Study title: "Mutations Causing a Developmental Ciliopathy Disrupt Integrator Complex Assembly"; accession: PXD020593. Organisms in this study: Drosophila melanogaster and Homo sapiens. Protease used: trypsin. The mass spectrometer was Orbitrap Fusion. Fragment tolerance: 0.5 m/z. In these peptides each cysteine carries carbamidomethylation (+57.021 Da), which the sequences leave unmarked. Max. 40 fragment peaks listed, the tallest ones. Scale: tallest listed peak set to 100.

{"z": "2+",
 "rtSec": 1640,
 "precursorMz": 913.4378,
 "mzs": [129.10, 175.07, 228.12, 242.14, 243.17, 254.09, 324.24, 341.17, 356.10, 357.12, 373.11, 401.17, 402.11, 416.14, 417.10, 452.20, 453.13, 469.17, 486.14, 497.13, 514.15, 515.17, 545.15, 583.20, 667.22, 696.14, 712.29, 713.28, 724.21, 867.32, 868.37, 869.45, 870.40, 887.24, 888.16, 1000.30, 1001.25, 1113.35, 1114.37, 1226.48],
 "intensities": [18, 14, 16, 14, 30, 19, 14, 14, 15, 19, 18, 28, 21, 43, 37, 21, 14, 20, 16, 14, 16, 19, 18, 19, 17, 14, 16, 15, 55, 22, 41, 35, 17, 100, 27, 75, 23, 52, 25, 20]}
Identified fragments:
y1 +R	175.07
y6	667.22
y7 +G	724.21
y8 +Y	887.24
y9 +I	1000.30
y10 +L	1113.35
y11 +L	1226.48
b4	373.11
b5 +L	486.14
b7 +NL	713.28
b4-NH3	356.10
b5-NH3	469.17
b6-NH3	583.20
b7-NH3	696.14
y8 isotope	888.16
y9 isotope	1001.25
y10 isotope	1114.37
ID: SNGNLNLLIYGGMSGCR
Confidence in the match: 99%
Molecular formula: C75H124N24O25S2 | Theoretical neutral mass: 1824.8611 Da | Mass error: -0.0 ppm | Bonds covered: 9 of 16 | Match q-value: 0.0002 | Observed mass: 1824.861 Da | Order not shown by the fragments: S1-N4, G12-C16